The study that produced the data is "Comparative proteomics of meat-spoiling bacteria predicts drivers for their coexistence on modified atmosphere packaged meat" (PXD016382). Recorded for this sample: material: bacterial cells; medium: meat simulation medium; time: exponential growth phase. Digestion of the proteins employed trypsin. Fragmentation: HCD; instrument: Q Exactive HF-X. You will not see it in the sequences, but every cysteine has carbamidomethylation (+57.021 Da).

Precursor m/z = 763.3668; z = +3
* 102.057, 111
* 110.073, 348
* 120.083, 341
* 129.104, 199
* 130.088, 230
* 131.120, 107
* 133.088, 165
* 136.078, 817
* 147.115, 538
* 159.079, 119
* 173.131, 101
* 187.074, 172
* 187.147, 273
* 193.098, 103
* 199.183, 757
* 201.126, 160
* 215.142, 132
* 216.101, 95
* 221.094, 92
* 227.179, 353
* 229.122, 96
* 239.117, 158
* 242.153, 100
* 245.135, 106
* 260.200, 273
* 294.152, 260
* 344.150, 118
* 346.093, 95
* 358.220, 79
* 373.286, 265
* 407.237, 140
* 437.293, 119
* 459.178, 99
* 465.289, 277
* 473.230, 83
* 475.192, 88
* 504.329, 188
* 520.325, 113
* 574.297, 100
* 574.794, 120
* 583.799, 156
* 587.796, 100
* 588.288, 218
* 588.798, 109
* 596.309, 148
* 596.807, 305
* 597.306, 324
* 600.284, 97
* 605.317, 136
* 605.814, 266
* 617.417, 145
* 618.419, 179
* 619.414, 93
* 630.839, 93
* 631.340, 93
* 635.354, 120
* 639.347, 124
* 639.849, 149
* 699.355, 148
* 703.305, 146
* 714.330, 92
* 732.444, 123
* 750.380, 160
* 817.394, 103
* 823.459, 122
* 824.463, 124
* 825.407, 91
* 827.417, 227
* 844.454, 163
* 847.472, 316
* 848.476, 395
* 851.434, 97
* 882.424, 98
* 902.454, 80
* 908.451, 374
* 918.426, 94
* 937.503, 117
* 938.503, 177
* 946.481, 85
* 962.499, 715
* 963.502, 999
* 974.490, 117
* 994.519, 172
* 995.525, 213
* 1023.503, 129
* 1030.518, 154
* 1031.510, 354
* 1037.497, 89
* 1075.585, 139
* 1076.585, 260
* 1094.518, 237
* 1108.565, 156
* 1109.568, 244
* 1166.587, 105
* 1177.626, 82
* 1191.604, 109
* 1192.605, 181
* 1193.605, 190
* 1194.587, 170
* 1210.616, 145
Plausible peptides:
1. ISFDHVQFGYGEGTDDLLM[+15.9949]K: 0.99
Mods: oxidation on M19
Molecular formula: C102H150N24O34S
Monoisotopic mass: 2287.0467 Da
Share of listed intensity explained: 30%
Protein match: ABC transporter ATP-binding protein (RAK27_01380, A0AAW9JUH4)
Residues: 387-406
Residues the ladder does not order: I1-S2, F3-H5
Fragment annotation: y1 at 147.115, y2 at 294.152, y3 at 407.237, y4 at 520.325, y5 at 635.354, y6 at 750.380, y7 at 851.434, y8 at 908.451, y9 at 1037.497, y10 at 1094.518, b2 at 201.126, b5 at 600.284, b6 at 699.355, b7 at 827.417, b8 at 974.490, b9 at 1031.510, y1-18 at 129.104, y1-17 at 130.088, y8-64 at 844.454, y10-64 at 1030.518, a2 at 173.131, int DDL at 344.150, E immonium at 102.057, H immonium at 110.073, F immonium at 120.083, Y immonium at 136.078